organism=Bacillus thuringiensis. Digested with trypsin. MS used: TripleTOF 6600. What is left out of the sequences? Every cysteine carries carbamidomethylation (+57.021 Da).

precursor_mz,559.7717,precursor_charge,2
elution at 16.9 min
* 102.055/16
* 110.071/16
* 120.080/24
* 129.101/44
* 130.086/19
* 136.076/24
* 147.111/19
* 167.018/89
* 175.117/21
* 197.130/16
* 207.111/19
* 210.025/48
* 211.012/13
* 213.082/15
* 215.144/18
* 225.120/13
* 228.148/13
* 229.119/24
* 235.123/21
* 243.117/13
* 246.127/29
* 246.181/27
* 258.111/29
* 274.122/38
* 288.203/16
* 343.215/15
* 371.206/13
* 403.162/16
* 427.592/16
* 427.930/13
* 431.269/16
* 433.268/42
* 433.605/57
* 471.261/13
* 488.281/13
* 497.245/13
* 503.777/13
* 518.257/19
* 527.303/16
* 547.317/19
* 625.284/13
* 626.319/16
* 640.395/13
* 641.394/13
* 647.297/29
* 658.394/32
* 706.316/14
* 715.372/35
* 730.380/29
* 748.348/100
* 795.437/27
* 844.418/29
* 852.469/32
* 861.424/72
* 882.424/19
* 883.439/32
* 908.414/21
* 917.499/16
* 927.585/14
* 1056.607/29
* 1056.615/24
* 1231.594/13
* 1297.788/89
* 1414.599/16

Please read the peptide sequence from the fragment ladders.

Precursor neutral mass is 1117.529 Da (m/z 559.7717, charge state 2+).

y ladder, read from the C-terminal end, beginning with water plus a proton (19.018):
y1 175.117: +156.099 = R
y2 288.203: +113.086 = L/I
y4 518.257: +230.054 = perhaps D + D
y5 647.297: +129.040 = E
y6 748.348: +101.051 = T
y7 861.424: +113.076 = L/I
From the last y ion to the intact peptide (MH+): 257.11 = tentatively A + W, or E + Q, order unknown

Result: {257.11}LTE{230.054}LR, incomplete where a mass is shown. L = Leu or Ile.

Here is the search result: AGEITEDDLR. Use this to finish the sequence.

AGE accounts for the 257.11 gap (calc. 257.101).
DD accounts for the 230.054 gap (calc. 230.054).
Calculated mass 1117.525 Da; observed 1117.529 Da.

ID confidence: 99%
Fragment matches: 102.06 = Imm-E, 175.12 = y(1), 258.11 = b(3), 288.20 = y(2), 518.26 = y(4), 647.30 = y(5), 748.35 = y(6), 844.42 = y(7)-NH3, 861.42 = y(7)